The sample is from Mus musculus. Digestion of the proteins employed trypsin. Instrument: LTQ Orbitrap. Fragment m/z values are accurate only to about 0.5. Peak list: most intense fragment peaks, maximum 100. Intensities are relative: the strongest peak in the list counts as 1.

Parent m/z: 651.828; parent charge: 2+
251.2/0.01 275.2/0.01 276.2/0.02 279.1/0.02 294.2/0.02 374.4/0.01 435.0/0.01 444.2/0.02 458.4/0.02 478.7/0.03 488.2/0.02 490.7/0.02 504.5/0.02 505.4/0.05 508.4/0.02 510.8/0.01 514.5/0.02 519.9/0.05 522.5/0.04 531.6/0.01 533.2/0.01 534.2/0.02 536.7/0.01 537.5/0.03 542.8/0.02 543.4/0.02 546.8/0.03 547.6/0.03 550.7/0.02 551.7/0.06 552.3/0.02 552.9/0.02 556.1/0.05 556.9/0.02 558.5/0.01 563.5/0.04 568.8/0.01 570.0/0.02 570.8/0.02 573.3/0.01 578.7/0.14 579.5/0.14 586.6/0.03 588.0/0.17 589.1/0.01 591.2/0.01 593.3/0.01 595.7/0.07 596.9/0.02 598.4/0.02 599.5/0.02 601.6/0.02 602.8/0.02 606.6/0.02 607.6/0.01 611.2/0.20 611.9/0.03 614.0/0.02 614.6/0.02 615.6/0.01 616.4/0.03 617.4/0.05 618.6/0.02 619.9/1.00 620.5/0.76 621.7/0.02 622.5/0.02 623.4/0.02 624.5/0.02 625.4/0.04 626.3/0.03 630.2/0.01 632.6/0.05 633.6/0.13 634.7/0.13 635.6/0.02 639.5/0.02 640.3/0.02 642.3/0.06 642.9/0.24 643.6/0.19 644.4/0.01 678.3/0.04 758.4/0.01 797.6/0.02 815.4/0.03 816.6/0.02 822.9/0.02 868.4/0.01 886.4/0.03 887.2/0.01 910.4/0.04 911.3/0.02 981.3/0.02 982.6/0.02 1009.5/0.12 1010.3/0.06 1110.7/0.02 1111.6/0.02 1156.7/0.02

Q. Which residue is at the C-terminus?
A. K = lysine.

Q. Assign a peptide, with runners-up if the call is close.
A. ISSEAHREVM[Oxidation]K
Estimated probability: 0.99
Other candidates: none

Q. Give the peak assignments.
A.
m/z 642.9: p-H2O^2+
m/z 578.7: b10^2+
m/z 1009.5: b9
m/z 1010.3: b9 isotope
m/z 625.4: b6
m/z 910.4: b8
m/z 678.3: y5
m/z 815.4: y6
m/z 886.4: y7
m/z 294.2: y2
m/z 911.3: b8 isotope
m/z 887.2: y7 isotope

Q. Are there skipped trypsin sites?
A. 1; cleavage was missed after R7.